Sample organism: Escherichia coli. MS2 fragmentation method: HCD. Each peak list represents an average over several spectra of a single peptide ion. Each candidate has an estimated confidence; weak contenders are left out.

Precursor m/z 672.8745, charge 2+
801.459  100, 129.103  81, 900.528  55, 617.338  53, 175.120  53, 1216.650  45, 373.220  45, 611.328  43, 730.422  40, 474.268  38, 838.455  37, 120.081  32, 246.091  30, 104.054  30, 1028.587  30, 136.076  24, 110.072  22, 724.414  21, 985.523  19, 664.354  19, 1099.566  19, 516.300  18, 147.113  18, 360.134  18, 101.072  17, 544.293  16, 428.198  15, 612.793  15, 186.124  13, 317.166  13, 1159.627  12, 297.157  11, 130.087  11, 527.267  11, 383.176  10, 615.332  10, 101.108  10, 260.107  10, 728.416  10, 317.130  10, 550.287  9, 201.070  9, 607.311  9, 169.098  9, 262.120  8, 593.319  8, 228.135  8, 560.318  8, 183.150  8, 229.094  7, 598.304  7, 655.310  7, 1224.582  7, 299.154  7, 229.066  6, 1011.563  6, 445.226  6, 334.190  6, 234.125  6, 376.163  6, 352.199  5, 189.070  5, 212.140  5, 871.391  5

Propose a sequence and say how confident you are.
KGMQVALGTNAVR - 99%

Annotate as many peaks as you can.
101.072 is immonium Q, 101.108 is a1, 104.054 is immonium M, 169.098 is b2-NH3, 175.120 is y1, 186.124 is b2, 189.070 is internal GM, 228.135 is internal QV, 260.107 is internal MQ, 299.154 is b3-H2O, 317.130 is internal GMQ, 317.166 is b3, 428.198 is b4-NH3, 445.226 is b4, 516.300 is a5, 527.267 is b5-NH3, 544.293 is b5, 560.318 is y5, 598.304 is b6-NH3, 615.332 is b6, 617.338 is y6, 728.416 is b7, 730.422 is y7, 801.459 is y8, 900.528 is y9, 1011.563 is y10-NH3, 1028.587 is y10, 1159.627 is y11, 1216.650 is y12

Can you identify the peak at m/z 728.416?
That's b7 at m/z 728.416, in other words the first 7 residues (KGMQVAL), charge 1+.

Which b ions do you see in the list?
b2, b3, b4, b5, b6 and b7.

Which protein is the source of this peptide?
Metalloprotease LoiP (loiP, P25894), residues 142 to 154.